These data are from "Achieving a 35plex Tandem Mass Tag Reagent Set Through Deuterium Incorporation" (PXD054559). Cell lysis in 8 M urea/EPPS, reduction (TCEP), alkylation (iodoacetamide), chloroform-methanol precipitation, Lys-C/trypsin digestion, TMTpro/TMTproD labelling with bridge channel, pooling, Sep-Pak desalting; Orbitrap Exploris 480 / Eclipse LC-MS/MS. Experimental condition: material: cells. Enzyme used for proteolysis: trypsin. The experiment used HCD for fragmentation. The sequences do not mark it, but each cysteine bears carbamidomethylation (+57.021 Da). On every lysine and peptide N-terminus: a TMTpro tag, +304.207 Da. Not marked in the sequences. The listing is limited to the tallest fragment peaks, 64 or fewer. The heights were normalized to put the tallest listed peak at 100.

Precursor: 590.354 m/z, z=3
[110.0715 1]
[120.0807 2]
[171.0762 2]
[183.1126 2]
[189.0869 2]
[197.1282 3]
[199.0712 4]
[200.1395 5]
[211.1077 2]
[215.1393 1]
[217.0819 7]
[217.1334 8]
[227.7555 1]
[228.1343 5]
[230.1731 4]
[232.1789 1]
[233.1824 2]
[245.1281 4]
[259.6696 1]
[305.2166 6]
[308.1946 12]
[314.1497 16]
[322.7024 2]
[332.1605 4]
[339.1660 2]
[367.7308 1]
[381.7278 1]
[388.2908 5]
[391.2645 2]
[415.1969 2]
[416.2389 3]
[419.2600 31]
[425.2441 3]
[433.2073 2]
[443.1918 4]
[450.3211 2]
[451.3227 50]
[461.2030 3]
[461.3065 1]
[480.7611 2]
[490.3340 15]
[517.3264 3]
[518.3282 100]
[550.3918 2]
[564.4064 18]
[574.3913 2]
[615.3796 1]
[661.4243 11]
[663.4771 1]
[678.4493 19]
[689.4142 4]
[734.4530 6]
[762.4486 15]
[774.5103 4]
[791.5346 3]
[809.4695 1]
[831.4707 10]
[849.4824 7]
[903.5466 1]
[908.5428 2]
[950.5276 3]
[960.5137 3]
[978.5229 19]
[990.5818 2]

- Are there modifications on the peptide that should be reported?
  No, none to report.

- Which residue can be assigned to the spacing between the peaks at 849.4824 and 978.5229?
  The separation is 129.0405, consistent with glutamate (E) at residue mass 129.0426.

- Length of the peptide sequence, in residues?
  10 residues long.

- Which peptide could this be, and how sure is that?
  NVPFSELNLK [99%]

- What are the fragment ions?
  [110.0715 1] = n/a
[120.0807 2] = immonium F
[171.0762 2] = n/a
[183.1126 2] = n/a
[189.0869 2] = internal SE-CO
[197.1282 3] = internal VP
[199.0712 4] = internal SE-H2O
[200.1395 5] = internal LN-CO
[211.1077 2] = n/a
[215.1393 1] = n/a
[217.0819 7] = internal SE
[217.1334 8] = internal PF-CO
[227.7555 1] = n/a
[228.1343 5] = internal LN
[230.1731 4] = n/a
[232.1789 1] = n/a
[233.1824 2] = n/a
[245.1281 4] = internal PF
[259.6696 1] = n/a
[305.2166 6] = intact tag
[308.1946 12] = n/a
[314.1497 16] = internal PFS-H2O
[322.7024 2] = n/a
[332.1605 4] = internal PFS
[339.1660 2] = n/a
[367.7308 1] = n/a
[381.7278 1] = n/a
[388.2908 5] = n/a
[391.2645 2] = a(1)
[415.1969 2] = n/a
[416.2389 3] = n/a
[419.2600 31] = b(1)
[425.2441 3] = n/a
[433.2073 2] = n/a
[443.1918 4] = n/a
[450.3211 2] = n/a
[451.3227 50] = y(1)
[461.2030 3] = internal PFSE
[461.3065 1] = n/a
[480.7611 2] = n/a
[490.3340 15] = a(2)
[517.3264 3] = n/a
[518.3282 100] = b(2)
[550.3918 2] = n/a
[564.4064 18] = y(2)
[574.3913 2] = n/a
[615.3796 1] = b(3)
[661.4243 11] = y(3)-NH3
[663.4771 1] = n/a
[678.4493 19] = y(3)
[689.4142 4] = n/a
[734.4530 6] = a(4)
[762.4486 15] = b(4)
[774.5103 4] = y(4)-NH3
[791.5346 3] = y(4)
[809.4695 1] = n/a
[831.4707 10] = b(5)-H2O
[849.4824 7] = b(5)
[903.5466 1] = y(5)-NH3
[908.5428 2] = n/a
[950.5276 3] = a(6)
[960.5137 3] = b(6)-H2O
[978.5229 19] = b(6)
[990.5818 2] = y(6)-NH3

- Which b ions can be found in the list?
  b1, b2, b3, b4, b5 and b6.